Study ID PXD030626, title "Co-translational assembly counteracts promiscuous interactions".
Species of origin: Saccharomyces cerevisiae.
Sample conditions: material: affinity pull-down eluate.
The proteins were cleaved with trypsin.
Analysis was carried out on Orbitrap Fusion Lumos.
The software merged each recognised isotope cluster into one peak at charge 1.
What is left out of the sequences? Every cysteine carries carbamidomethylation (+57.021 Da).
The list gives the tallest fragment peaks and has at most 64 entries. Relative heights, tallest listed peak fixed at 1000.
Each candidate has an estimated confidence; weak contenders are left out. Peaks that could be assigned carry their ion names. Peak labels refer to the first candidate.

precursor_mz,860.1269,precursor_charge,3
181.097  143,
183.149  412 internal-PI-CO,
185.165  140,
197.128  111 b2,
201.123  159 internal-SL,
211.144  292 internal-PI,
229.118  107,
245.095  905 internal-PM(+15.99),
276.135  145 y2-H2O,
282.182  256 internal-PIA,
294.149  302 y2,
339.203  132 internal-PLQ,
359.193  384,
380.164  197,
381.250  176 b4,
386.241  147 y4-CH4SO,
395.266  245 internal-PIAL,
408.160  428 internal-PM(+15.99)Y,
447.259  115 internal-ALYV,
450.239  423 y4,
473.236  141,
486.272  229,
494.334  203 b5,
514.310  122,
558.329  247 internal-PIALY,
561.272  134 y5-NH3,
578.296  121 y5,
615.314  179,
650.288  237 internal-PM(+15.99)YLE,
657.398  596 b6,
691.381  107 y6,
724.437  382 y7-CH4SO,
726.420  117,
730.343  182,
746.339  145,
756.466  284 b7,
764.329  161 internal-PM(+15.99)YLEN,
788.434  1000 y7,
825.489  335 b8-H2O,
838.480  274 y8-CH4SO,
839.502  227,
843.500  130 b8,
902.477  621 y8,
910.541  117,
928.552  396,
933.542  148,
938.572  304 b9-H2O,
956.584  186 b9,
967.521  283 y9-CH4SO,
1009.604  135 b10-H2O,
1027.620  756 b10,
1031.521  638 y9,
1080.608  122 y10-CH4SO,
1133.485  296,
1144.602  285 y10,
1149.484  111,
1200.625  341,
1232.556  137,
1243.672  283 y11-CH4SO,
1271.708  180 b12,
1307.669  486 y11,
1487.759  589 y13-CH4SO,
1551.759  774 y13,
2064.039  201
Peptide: VPIALYVSLAPM(+15.99)YLENPLQGVM(+15.99)K, confident, 98%
Modified residues: oxidation on M12 and oxidation on M22
Chemical formula: C119H192N26O33S2
Cleavages seen: 17 of 22
Precursor neutral mass: 2577.359 Da
Order taken from the database: V1-P2, I3-A4, P11-M12, G20-V21, M22-K23